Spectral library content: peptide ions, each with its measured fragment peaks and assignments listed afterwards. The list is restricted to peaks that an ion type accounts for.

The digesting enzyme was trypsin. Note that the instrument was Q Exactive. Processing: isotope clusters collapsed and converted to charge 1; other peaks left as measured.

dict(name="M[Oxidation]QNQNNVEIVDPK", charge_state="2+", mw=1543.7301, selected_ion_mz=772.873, mz=[101.071,104.052,129.102,130.086,147.112,212.102,226.154,244.165,276.101,326.145,359.192,390.145,458.257,571.341,700.380,799.447,913.488,1027.548], intensity=[0.05,0.02,0.19,0.04,0.16,0.08,0.12,1.00,0.13,0.03,0.09,0.06,0.03,0.06,0.09,0.04,0.02,0.05], ann=["imm(Q)","imm(M)","y1-H2O","y1-NH3","y1","b2-CH4SO","y2-H2O","y2","b2","b3-CH4SO","y3","b3","y4","y5","y6","y7","y8","y9"])
Certainty: 99%

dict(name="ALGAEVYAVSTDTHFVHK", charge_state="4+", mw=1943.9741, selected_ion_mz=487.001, mz=[101.071,102.055,110.071,120.081,129.065,129.102,130.086,136.075,143.117,147.112,157.133,171.112,185.127,187.108,201.123,207.112,229.117,235.106,242.149,258.108,266.160,284.170,357.175,383.236,384.707,442.226,492.746,493.247,530.306,541.293,585.792,768.404,1053.505,1071.518], intensity=[0.05,0.04,0.15,0.04,0.12,0.15,0.08,1.00,0.15,0.12,0.28,0.10,0.07,0.03,0.02,0.12,0.03,0.11,0.05,0.08,0.05,0.05,0.04,0.03,0.03,0.03,0.03,0.03,0.03,0.03,0.04,0.03,0.10,0.21], ann=["int. GA-CO","imm(E)","imm(H)","imm(F)","int. GA","y1-H2O","y1-NH3","imm(Y)","int. LG-CO","y1","a2","int. LG","b2","int. VS","int. EV-CO","int. YA-CO","int. EV","int. YA","b3","int. GAE","y2-H2O","y2","int. GAEV","y3","y6^2+","b5","y8^2+","y8^2+ M+1","y4","b6","y10^2+","y6","y9-H2O","y9"])
Certainty: 99%

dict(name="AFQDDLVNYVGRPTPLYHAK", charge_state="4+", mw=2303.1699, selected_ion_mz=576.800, mz=[101.071,110.071,120.081,129.102,130.086,136.075,147.112,191.117,201.123,209.103,218.149,219.112,244.091,250.118,276.134,278.113,301.128,344.144,355.207,359.119,518.272,690.300,728.399,1139.628,1238.696,1401.760,1498.774,1515.798,1597.827], intensity=[0.21,0.82,1.00,0.24,0.12,0.95,0.20,0.46,0.07,0.14,0.17,0.14,0.08,0.12,0.09,0.05,0.05,0.11,0.19,0.11,0.11,0.09,0.05,0.47,0.45,0.37,0.16,0.62,0.06], ann=["imm(Q)","imm(H)","imm(F)","y1-H2O","y1-NH3","imm(Y)","y1","a2","y2-NH3","int. HA","y2","b2","int. QD","int. NY-CO","int. FQ","int. NY","int. YH","int. DDL","y3","int. QDD","y4","b6","y6","y10","y11","y12","y13-NH3","y13","y14-NH3"])
Certainty: 99%

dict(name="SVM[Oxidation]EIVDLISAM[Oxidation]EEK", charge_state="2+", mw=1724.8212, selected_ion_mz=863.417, mz=[102.055,129.101,130.086,147.112,159.111,187.107,334.141,390.167,445.172,463.182,548.270,552.223,558.255,576.264,623.263,646.302,710.299,759.378,823.381,936.451,1051.488,1086.553,1150.550], intensity=[0.18,0.63,0.41,0.74,0.36,0.58,0.61,1.00,0.17,0.97,0.29,0.17,0.20,0.27,0.29,0.55,0.91,0.27,0.47,0.21,0.67,0.48,0.53], ann=["imm(E)","y1-H2O","y1-NH3","y1","a2","b2","b3","int. M[Oxidation]EI","b4-H2O","b4","a5","y4","b5-H2O","b5","y5","y6-CH4SO","y6","y7-CH4SO","y7","y8","y9","y10-CH4SO","y10"])
Certainty: 99%